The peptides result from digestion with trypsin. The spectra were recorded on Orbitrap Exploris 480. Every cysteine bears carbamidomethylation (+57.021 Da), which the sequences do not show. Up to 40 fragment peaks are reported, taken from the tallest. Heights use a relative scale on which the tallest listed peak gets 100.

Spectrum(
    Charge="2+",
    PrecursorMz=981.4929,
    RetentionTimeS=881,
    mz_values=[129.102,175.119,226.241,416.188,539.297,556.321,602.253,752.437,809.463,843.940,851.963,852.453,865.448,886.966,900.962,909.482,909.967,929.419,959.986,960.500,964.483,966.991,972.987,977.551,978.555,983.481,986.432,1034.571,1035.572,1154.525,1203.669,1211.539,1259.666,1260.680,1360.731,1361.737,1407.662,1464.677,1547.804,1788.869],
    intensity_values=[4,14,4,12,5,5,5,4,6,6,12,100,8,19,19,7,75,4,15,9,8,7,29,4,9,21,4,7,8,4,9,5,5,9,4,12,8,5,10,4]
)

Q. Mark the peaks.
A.
175.12: y1
556.32: y6
752.44: y8
809.46: y9
977.55: y11
1034.57: y12
1360.73: y16
416.19: b4
602.25: b6
539.30: y6-NH3
900.96: y20-NH3++
972.99: precursor-NH3++
1035.57: y12 M+1

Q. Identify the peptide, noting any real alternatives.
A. SGDRGETGPAGPAGPVGPVGAR
Estimated probability: 99%

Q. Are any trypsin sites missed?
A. No cut occurred after R4, so the count is 1.

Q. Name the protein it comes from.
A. Collagen alpha-1(I) chain (COL1A1, P02452), residues 1063 to 1084.

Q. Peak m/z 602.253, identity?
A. The peak at m/z 602.253 is b6: the first 6 residues (SGDRGE), charge 1+.